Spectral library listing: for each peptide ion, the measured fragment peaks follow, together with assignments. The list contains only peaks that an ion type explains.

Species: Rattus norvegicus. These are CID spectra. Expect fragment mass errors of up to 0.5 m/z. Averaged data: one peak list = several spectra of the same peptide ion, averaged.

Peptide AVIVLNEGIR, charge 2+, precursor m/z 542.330
171.10	13 b2
175.10	4 y1
284.20	22 b3
288.17	2 y2
328.17	2 y3-NH3
345.23	9 y3
355.27	3 a4
383.27	8 b4
456.23	4 y4-H2O
474.23	5 y4
588.30	37 y5
684.33	4 y6-NH3
701.37	100 y6
800.43	96 y7
913.50	72 y8
P(correct): 99%

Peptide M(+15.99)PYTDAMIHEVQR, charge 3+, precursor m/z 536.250
175.13	4 y1
217.10	5 a2
245.13	9 b2
303.20	4 y2
334.70	25 y5^2
390.13	4 b3-H2O
391.23	12 y6^2
402.27	14 y3
408.17	17 b3
456.77	10 y7^2
487.23	15 y12^3
531.33	41 y4
549.80	48 y9^2
600.33	100 y10^2
603.30	10 b10^2
624.23	12 b5
668.37	54 y5
681.87	99 y11^2
695.30	8 b6
730.37	89 y12^2
781.47	18 y6
826.37	16 b7
912.53	6 y7
921.43	6 b8-H2O
P(correct): 99%

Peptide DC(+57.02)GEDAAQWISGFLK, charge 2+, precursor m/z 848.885
147.13	6 y1
159.07	2 immonium W
242.10	20 y2-H2O
248.07	9 a2
258.13	4 b2-H2O
259.07	14 b2-NH3
260.20	15 y2
276.07	49 b2
315.13	6 b3-H2O
333.10	21 b3
407.27	8 y3
434.13	9 a4
444.13	13 b4-H2O
462.13	26 b4
464.30	30 y4
551.33	100 y5
559.17	14 b5-H2O
577.17	18 b5
630.20	18 b6-H2O
648.23	25 b6
664.40	55 y6
701.23	18 b7-H2O
719.23	38 b7
961.50	34 y8-NH3
978.53	70 y8
1033.40	20 b9
1049.60	95 y9
1120.60	52 y10
1146.47	12 b10
1235.63	99 y11
1421.73	89 y13
P(correct): 99%